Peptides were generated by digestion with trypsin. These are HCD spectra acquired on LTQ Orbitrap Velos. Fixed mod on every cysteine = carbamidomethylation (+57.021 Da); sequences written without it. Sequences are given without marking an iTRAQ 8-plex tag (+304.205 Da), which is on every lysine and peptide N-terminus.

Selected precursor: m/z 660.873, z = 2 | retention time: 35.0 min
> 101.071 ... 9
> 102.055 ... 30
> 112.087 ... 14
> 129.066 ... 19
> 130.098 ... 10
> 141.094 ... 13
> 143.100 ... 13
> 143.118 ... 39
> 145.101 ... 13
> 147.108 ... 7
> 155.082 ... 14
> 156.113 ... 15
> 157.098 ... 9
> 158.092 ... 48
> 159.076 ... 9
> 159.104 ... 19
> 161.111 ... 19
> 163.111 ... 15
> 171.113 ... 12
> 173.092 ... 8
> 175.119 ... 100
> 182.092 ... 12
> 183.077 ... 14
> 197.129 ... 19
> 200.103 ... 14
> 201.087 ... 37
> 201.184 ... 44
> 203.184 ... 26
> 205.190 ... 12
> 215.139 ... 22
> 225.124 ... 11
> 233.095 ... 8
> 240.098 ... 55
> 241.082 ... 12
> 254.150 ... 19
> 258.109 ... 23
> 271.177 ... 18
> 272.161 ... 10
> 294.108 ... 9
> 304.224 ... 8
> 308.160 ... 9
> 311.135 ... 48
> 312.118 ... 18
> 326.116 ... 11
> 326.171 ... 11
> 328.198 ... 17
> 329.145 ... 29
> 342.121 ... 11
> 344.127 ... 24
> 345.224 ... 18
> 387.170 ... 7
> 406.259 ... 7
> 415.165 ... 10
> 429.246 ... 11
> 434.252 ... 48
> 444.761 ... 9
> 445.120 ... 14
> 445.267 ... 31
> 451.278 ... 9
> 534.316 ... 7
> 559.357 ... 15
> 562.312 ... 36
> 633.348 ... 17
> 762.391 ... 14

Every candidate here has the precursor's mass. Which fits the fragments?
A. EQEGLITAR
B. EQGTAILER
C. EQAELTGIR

Answer: C
Matched fragment ions of the b and y series: 3 for A, 3 for B and 7 for C.

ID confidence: 99%
Peak identities: 101.071 is imm Q; 102.055 is imm E; 112.087 is imm R-NH3; 158.092 is y1-NH3; 175.119 is y1; 254.150 is int LTG-H2O; 271.177 is y2-NH3; 272.161 is int LTG; 311.135 is int QAE-H2O; 328.198 is y3-NH3; 329.145 is int QAE; 345.224 is y3; 406.259 is a1; 429.246 is y4-NH3; 434.252 is b1; 534.316 is a2; 559.357 is y5; 562.312 is b2; 633.348 is b3; 762.391 is b4